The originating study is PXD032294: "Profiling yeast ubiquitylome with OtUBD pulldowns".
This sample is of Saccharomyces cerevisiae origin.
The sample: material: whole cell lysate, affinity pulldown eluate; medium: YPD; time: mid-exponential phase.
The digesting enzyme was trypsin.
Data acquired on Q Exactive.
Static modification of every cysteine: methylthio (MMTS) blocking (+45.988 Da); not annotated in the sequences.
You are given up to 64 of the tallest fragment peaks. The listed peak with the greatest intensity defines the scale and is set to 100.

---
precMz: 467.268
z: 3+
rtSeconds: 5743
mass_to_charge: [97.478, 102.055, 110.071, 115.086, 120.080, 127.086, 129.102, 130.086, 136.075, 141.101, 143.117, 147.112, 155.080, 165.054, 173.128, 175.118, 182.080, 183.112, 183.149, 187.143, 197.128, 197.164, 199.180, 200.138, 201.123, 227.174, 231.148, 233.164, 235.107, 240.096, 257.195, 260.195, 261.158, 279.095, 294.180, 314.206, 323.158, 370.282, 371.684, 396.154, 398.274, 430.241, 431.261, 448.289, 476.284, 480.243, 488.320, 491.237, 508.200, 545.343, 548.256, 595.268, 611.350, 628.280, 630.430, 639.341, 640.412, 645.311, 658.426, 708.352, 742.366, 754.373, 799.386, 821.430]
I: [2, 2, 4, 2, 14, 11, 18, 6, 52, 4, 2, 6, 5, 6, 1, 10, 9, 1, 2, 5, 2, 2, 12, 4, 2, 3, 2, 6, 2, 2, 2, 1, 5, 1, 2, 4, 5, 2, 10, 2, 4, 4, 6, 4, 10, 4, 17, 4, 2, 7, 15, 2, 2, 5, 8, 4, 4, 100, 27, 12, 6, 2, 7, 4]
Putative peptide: KVIFIGPPGNAMR (0.99)
Modifications: none | Elemental formula: C64H106N18O15S | Theoretical neutral mass: 1398.7806 Da | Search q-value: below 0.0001 | Organism: Saccharomyces cerevisiae | Precursor neutral mass: 1398.782 Da | Order taken from the database: K1-F4, N10-M12
Annotation: 120.080 [immonium F]; 127.086 [int(GP-CO)]; 155.080 [int(GP)]; 175.118 [y1]; 233.164 [int(IF-CO)]; 261.158 [int(IF)]; 323.158 [y6++]; 371.684 [y7++]; 431.261 [int(IFIG)]; 488.320 [b4]; 491.237 [y4]; 548.256 [y5]; 628.280 [y6-NH3]; 630.430 [a6]; 640.412 [b6-H2O]; 645.311 [y6]; 658.426 [b6]; 742.366 [y7]; 799.386 [y8]